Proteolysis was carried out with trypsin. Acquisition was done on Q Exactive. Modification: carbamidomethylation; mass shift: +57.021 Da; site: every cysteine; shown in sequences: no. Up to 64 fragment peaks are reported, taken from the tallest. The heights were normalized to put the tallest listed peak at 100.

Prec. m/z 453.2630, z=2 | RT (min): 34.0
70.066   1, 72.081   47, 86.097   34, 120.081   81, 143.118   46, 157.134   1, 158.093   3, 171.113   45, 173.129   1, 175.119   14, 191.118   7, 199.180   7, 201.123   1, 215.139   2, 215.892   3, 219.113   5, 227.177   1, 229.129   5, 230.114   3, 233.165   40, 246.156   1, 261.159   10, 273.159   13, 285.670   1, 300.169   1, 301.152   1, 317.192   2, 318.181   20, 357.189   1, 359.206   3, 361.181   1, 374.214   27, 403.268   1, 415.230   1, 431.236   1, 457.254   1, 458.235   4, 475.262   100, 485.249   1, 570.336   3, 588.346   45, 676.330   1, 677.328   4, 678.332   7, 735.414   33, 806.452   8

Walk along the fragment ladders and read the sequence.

Precursor m/z = 453.2630, charge = 2+, neutral mass = 904.511 Da.

Reading from the C-terminal end, the y series starts at water plus a proton (19.018):
y1 175.119: +156.101 = R
y2 246.156: +71.037 = A
y3 317.192: +71.036 = A
y4 374.214: +57.022 = G
y5 475.262: +101.048 = T
y6 588.346: +113.084 = L/I
y7 735.414: +147.068 = F
y8 806.452: +71.038 = A
From the last y ion up to MH+: 99.07 = V

b ions, from the N-terminus, starting at a proton (1.007):
b2 171.113: +170.106 = maybe A + V, or G + L/I; order not shown
b3 318.181: +147.068 = F

The assignment is VAFITGAAR, and calculation gives its mass as 904.513 Da. The mass differences alone cannot distinguish L from I.

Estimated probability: 99%
Peak annotations:
  72.08 imm V
  86.10 imm L/I
  120.08 imm F
  143.12 a2+
  158.09 y1-NH3+
  171.11 b2+
  175.12 y1+
  191.12 internal AF-CO
  215.14 internal IT
  219.11 internal AF
  229.13 y2-NH3+
  230.11 internal TGA
  233.17 internal FI-CO
  246.16 y2+
  261.16 internal FI
  285.67 y6-H2O++
  300.17 b3-H2O+
  301.15 internal TGAA
  317.19 y3+
  318.18 b3+
  357.19 y4-NH3+
  359.21 y7-H2O++
  374.21 y4+
  457.25 y5-H2O+
  458.24 y5-NH3+
  475.26 y5+
  570.34 y6-H2O+
  588.35 y6+
  735.41 y7+
  806.45 y8+